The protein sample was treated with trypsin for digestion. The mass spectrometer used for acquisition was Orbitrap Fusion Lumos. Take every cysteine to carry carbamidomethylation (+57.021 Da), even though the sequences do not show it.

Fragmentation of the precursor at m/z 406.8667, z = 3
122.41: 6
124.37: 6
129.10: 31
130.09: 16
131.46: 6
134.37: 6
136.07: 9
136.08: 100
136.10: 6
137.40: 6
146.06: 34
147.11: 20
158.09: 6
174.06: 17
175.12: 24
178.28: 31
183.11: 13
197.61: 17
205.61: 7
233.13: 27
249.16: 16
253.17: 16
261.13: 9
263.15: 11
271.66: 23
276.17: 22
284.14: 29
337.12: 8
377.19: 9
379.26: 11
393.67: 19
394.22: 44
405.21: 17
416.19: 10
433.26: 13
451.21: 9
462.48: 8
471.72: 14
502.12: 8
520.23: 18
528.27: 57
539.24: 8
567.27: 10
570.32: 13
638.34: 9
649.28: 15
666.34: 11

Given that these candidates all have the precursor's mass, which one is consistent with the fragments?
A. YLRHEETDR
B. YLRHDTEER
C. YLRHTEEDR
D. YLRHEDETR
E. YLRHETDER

It is D, YLRHEDETR. Totals of matched b and y ions: 8 for A, 7 for B, 7 for C, 10 for D and 8 for E.

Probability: 99%
Fragment ions: 136.08 = Imm-Y; 528.27 = y8++; 175.12 = y1+; 276.17 = y2+; 393.67 = y6++; 520.23 = y4+; 405.21 = y3+; 249.16 = a2+; 649.28 = y5+; 471.72 = y7++; 570.32 = b4+; 433.26 = b3+; 158.09 = y1-NH3+